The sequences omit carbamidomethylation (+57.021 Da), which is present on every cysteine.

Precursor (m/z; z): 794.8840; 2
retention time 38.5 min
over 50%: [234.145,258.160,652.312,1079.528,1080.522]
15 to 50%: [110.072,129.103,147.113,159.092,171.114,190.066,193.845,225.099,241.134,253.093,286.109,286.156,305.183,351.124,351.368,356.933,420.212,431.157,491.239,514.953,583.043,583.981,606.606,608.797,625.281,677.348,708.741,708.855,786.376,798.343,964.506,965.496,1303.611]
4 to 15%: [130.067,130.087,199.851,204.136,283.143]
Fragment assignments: 147.113 is y1+, 234.145 is y2+, 305.183 is y3+, 420.212 is y4+, 491.239 is y5+, 677.348 is y7+, 964.506 is y10+, 1079.528 is y11+, 608.797 is y12++, 1303.611 is y13+, 652.312 is y13++, 286.156 is b2+, 625.281 is b5+, 129.103 is y1-H2O+, 130.087 is y1-NH3+, 1080.522 is b10-H2O+, 258.160 is a2+, 786.376 is precursor-NH3++, 171.114 is internal-VA, 225.099 is internal-SH, 253.093 is internal-HD, 110.072 is imm(H), 159.092 is imm(W)
Putative peptide: WVSHDSTVSVADASK
Probability correct: 99%
Elemental formula: C68H105N19O25 | Theoretical neutral mass: 1587.7529 Da | Species: Homo sapiens | Measured neutral mass: 1587.753 Da | Stretches of unproven order: W1-V2, S6-V8, S9-V10

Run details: Material from Homo sapiens was analysed. Note that fragmentation was by HCD.